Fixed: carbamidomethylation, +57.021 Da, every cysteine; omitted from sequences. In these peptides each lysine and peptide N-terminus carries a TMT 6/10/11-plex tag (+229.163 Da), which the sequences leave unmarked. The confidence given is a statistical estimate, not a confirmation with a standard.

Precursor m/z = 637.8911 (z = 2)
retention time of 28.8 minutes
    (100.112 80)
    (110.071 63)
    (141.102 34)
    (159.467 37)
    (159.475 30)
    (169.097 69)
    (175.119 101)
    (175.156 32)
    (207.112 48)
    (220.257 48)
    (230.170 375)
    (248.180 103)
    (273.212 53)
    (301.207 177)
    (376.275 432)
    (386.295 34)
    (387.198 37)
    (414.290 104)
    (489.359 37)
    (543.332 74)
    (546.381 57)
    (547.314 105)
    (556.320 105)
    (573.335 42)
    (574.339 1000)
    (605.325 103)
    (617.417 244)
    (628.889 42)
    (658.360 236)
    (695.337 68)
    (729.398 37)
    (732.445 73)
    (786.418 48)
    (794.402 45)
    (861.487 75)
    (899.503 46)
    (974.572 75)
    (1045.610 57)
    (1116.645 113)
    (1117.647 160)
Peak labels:
376.275: y1
489.359: y2
546.381: y3
617.417: y4
732.445: y5
861.487: y6
974.572: y7
301.207: b1
414.290: b2
543.332: b3
658.360: b4
729.398: b5
786.418: b6
899.503: b7
273.212: a1
386.295: a2
628.889: parent-H2O²⁺
230.170: intact tag
Ranked matches:
1. AIEDAGLK, probability 99%
Modifications: only the fixed ones
Matched intensity: 47%
Backbone bonds with an ion: 7 of 7
Protein match: Chaperone protein DnaK (dnaK, A0A6P1ZEN0)
Position in protein: 317-324
Species: Oceanidesulfovibrio marinus
Observed mass: 1273.768 Da

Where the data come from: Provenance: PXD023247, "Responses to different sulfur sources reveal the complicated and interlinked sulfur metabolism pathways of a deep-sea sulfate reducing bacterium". Species: Oceanidesulfovibrio marinus. Sample conditions: run type: fraction series; strain: CS1; material: cells. Digestion: trypsin. Instrument used: Q Exactive Plus. Fragmentation used: HCD.